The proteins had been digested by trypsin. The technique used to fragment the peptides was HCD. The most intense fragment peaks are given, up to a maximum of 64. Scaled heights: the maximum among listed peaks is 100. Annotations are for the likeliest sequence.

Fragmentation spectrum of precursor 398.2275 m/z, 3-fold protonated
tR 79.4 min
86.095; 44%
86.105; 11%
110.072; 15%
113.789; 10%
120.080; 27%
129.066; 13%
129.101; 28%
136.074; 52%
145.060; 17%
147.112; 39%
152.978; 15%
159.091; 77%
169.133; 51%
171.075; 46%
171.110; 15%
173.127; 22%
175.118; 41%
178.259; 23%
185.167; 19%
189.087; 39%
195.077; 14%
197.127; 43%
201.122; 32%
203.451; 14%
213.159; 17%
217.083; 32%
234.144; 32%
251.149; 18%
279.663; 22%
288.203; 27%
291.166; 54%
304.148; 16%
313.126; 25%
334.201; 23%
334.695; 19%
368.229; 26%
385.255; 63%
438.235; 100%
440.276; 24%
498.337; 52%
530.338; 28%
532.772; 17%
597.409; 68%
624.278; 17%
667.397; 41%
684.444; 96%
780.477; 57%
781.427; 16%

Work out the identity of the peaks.
175.118: y1 +R | 288.203: y2 +L | 530.338: y4 +IE | 667.397: y5 +H | 334.201: y5(2+) | 780.477: y6 +L | 440.276: y7(2+) +V | 217.083: b2 +TD | 189.087: a2 | 86.095: L/I immonium | 110.072: H immonium

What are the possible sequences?
TDPVLHIELR [0.99]

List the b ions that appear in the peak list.
b2.

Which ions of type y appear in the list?
y1, y2, y4, y5, y6 and y7.

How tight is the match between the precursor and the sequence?
The calculated value is m/z 398.2277, and the resulting error is -0.4 ppm.